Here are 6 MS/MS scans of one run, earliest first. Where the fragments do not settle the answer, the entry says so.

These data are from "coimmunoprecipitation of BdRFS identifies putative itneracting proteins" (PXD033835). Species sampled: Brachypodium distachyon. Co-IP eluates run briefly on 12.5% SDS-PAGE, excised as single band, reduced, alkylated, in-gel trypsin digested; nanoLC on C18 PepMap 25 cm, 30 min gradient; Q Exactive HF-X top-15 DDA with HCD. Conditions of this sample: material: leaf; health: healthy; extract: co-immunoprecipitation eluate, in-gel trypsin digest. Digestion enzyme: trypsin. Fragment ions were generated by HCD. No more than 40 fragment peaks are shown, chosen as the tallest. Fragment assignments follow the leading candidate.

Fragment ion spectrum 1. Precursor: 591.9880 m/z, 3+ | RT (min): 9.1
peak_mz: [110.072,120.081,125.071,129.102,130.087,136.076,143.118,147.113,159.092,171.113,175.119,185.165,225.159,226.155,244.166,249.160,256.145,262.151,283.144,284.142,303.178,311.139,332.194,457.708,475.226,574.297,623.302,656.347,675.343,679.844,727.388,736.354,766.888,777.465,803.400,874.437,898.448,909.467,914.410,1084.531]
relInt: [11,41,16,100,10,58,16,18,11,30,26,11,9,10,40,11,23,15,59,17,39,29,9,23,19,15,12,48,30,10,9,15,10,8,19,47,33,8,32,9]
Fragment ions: 147.113 [y1 +K] | 244.166 [y2 +P] | 736.354 [y6] | 766.888 [y14++] | 129.102 [y1-H2O] | 130.087 [y1-NH3] | 226.155 [y2-H2O] | 225.159 [b2-NH3] | 120.081 [imm(F)]
Peptide call: KLVNSKDGPVSFEQ[Deamidated]PK
Match confidence: probable

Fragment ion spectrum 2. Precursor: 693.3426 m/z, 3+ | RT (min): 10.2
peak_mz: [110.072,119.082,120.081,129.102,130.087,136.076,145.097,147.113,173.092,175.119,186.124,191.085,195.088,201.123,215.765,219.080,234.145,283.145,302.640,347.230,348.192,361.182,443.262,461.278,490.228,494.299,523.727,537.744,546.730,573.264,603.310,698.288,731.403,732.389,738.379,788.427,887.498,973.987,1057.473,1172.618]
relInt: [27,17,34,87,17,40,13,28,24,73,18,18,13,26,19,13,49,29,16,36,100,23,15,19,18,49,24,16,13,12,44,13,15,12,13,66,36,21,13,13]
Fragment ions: 175.119 [y1 +R] | 361.182 [y3 +GE] | 490.228 [y4 +E] | 603.310 [y5 +L] | 731.403 [y6 +K] | 788.427 [y7 +G] | 887.498 [y8 +V] | 1172.618 [y11 +GT[Formyl]V] | 973.987 [y19++] | 219.080 [b2 +MS] | 698.288 [b7] | 546.730 [b11++] | 191.085 [a2] | 110.072 [imm(H)]
Peptide call: MSGGDHIHAGT[Formyl]VVGKLEGER
Match confidence: probable

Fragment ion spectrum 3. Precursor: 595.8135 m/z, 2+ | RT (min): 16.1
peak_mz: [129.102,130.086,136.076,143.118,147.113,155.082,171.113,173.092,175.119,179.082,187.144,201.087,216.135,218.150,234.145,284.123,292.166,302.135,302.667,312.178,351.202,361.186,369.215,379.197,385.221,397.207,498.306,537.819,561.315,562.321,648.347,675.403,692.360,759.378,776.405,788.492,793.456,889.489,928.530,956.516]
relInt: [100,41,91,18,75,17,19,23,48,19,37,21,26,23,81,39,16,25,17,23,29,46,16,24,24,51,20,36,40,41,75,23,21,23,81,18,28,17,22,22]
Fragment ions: 175.119 [y1 +R] | 561.315 [y4 +PVW[Trp->Kynurenin]] | 648.347 [y5 +S] | 776.405 [y6 +Q] | 889.489 [y7 +I] | 201.087 [b2 +EA] | 302.135 [b3 +T] | 759.378 [y6-NH3] | 284.123 [b3-H2O] | 397.207 [b4-H2O] | 173.092 [a2]
Peptide call: EATIQSPVW[Trp->Kynurenin]R
Match confidence: probable

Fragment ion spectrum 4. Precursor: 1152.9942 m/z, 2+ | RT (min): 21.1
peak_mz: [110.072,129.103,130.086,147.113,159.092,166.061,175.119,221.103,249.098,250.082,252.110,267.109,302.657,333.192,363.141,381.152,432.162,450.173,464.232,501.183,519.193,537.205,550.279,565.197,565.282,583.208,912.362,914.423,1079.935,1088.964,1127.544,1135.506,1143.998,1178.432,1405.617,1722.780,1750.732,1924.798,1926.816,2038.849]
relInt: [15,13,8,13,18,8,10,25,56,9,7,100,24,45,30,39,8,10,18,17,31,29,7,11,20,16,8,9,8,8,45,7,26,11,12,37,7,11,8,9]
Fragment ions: 147.113 [y1 +K] | 333.192 [y2 +W] | 464.232 [y3 +M] | 565.282 [y4 +T] | 914.423 [y6 +YW] | 1127.544 [y8 +GR] | 1405.617 [y10 +YD] | 1722.780 [y13 +PGY] | 2038.849 [y16 +NSS[Formyl]] | 267.109 [b2 +EH] | 381.152 [b3 +N] | 583.208 [b5 +SS[Formyl]] | 1178.432 [b10] | 1079.935 [b17++] | 129.103 [y1-H2O] | 130.086 [y1-NH3] | 249.098 [b2-H2O] | 363.141 [b3-H2O] | 450.173 [b4-H2O] | 565.197 [b5-H2O] | 912.362 [b15-H2O++] | 1143.998 [precursor-H2O++] | 252.110 [int HN] | 110.072 [imm(H)] | 159.092 [imm(W)]
Peptide call: EHNSS[Formyl]PGYYDGRYWTMWK
Match confidence: probable
Other possibilities: EHNS[Formyl]SPGYYDGRYWTMWK (unlikely)

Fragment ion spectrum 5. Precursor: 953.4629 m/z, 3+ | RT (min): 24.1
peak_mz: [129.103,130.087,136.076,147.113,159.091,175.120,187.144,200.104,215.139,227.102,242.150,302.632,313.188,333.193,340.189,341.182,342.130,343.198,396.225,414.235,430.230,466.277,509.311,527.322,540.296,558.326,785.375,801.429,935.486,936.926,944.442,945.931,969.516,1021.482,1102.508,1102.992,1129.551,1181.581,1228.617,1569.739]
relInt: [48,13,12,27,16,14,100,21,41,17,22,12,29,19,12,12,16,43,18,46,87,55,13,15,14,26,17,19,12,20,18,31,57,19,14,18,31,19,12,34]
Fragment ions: 147.113 [y1 +K] | 430.230 [y4 +PGE] | 558.326 [y5 +K] | 801.429 [y7 +GW] | 969.516 [y9 +PA] | 1129.551 [y10 +C[Carbamidomethyl]] | 1228.617 [y11 +V] | 1569.739 [y14 +PDE] | 785.375 [y14++] | 1102.508 [y19++] | 215.139 [b2 +TL] | 343.198 [b3 +Q] | 414.235 [b4 +A] | 527.322 [b5 +L] | 129.103 [y1-H2O] | 130.087 [y1-NH3] | 396.225 [b4-H2O] | 509.311 [b5-H2O] | 187.144 [a2] | 200.104 [int QA] | 242.150 [int LQ] | 313.188 [int LQA] | 342.130 [int EN[Deamidated]P] | 540.296 [int PAGWK] | 136.076 [imm(Y)] | 159.091 [imm(W)]
Peptide call: TLQALQYVQEN[Deamidated]PDEVC[Carbamidomethyl]PAGWKPGEK
Match confidence: possible
Other possibilities: TLQALQYVQ[Deamidated]ENPDEVC[Carbamidomethyl]PAGWKPGEK (unlikely)

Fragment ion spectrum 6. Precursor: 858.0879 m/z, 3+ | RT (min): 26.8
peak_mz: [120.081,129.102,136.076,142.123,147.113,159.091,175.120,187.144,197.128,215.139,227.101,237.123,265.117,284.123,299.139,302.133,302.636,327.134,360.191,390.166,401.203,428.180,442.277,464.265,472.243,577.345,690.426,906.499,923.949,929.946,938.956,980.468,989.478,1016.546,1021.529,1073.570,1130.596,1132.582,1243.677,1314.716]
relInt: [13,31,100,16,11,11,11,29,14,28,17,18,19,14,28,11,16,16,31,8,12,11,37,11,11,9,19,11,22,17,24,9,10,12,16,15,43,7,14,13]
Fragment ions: 147.113 [y1 +K] | 129.102 [y1-H2O] | 136.076 [imm(Y)]
Peptide call: LSEDNVKDLSADLQKLTDEYM[Oxidation]K at M+1
Match confidence: unlikely
Other possibilities: LSEDN[Deamidated]VKDLSADLQKLTDEYM[Oxidation]K (unlikely)